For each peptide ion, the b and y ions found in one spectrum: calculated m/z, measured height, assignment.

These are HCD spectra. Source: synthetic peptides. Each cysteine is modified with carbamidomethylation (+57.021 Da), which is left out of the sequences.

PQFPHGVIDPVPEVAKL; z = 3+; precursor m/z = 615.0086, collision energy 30
132.102 110 (y1)
226.119 240 (b2)
260.197 180 (y2)
304.153 160 (b5^2)
328.703 450 (y6^2)
331.234 140 (y3)
332.664 589 (b6^2)
373.187 100 (b3)
382.198 450 (b7^2)
426.763 50 (y8^2)
430.302 110 (y4)
438.740 140 (b8^2)
470.240 40 (b4)
484.277 10 (y9^2)
496.253 929 (b9^2)
544.780 200 (b10^2)
559.345 60 (y5)
594.314 110 (b11^2)
607.299 70 (b5)
656.398 999 (y6)
664.320 80 (b6)
687.393 50 (y13^2)
707.362 50 (b13^2)
735.919 20 (y14^2)
755.466 40 (y7)
756.896 20 (b14^2)
763.389 110 (b7)
809.454 30 (y15^2)
852.519 310 (y8)
873.483 20 (y16^2)
876.473 80 (b8)
967.546 120 (y9)
991.500 300 (b9)
1080.630 70 (y10)
1088.552 30 (b10)
1187.621 140 (b11)
1236.720 30 (y12)

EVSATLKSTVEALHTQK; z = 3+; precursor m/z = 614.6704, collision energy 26
147.113 64 (y1)
229.118 166 (b2)
349.203 38 (y6^2)
376.219 38 (y3)
413.725 51 (y7^2)
513.278 102 (y4)
557.299 13 (y10^2)
621.346 77 (y11^2)
626.362 90 (y5)
677.888 90 (y12^2)
697.399 115 (y6)
728.412 166 (y13^2)
729.414 51 (b7)
763.930 179 (y14^2)
807.446 999 (y15^2)
826.442 128 (y7)
917.494 26 (b9)
925.510 26 (y8)
1113.590 51 (y10)

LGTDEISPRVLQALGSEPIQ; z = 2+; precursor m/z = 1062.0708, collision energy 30
147.076 190 (y1)
171.113 20 (b2)
260.160 100 (y2)
272.160 10 (b3)
357.213 999 (y3)
387.187 80 (b4)
486.256 50 (y4)
516.230 80 (b5)
629.314 60 (b6)
630.309 50 (y6)
655.359 60 (b12^2)
690.878 130 (b13^2)
716.346 40 (b7)
743.393 30 (y7)
747.420 50 (b14^2)
747.917 30 (y14^2)
775.930 40 (b15^2)
819.446 20 (b16^2)
883.968 40 (b17^2)
932.494 30 (b18^2)
969.500 20 (b9)
1068.568 60 (b10)
1154.642 20 (y11)
1181.652 90 (b11)
1309.711 120 (b12)
1380.748 150 (b13)
1407.795 100 (y13)
1493.832 190 (b14)
1494.828 280 (y14)
1550.854 70 (b15)
1607.911 20 (y15)
1637.886 50 (b16)
1766.928 280 (b17)